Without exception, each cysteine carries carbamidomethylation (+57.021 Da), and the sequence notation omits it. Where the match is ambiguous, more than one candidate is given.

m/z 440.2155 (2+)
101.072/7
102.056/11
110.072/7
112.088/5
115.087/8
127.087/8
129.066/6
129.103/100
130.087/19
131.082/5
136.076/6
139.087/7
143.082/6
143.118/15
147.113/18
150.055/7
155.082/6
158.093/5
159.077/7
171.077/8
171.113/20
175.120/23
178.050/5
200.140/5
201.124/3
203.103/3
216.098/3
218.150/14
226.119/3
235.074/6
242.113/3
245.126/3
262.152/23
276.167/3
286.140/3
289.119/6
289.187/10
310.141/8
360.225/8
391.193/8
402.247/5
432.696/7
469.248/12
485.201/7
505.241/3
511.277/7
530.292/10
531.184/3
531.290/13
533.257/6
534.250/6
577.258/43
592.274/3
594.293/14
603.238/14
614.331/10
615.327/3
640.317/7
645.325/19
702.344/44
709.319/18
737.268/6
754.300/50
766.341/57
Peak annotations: 147.11 [y1+ +K], 218.15 [y2+ +A], 289.19 [y3+ +A], 360.23 [y4+ +A], 594.29 [y6+ +SM[Oxidation]], 709.32 [y7+ +D], 766.34 [y8+ +G], 171.11 [b2+ +LG], 286.14 [b3+ +D], 129.10 [y1-H2O+], 130.09 [y1-NH3+], 200.14 [y2-H2O+], 201.12 [y2-NH3+], 530.29 [y6-CH4SO+], 645.33 [y7-CH4SO+], 702.34 [y8-CH4SO+], 143.12 [a2+]
Sequences that fit:
  LGDSM[Oxidation]AAAK: 99%
Precursor mass error: -0.4 ppm; Bonds covered: 7 of 8; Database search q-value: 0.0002; From protein: Uncharacterized protein (D9Q98_001862, A0A9D4TV81); Location: 130-138; Organism: Chlorella vulgaris; Residues the ladder does not order: S4-M5

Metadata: Organism(s): Chlorella vulgaris. Conditions of this sample: material: whole cells; treatment: spark discharge; extract: pellet; time: directly processed. Digestion was done with trypsin. The instrument in this experiment was Q Exactive; ions were fragmented by HCD.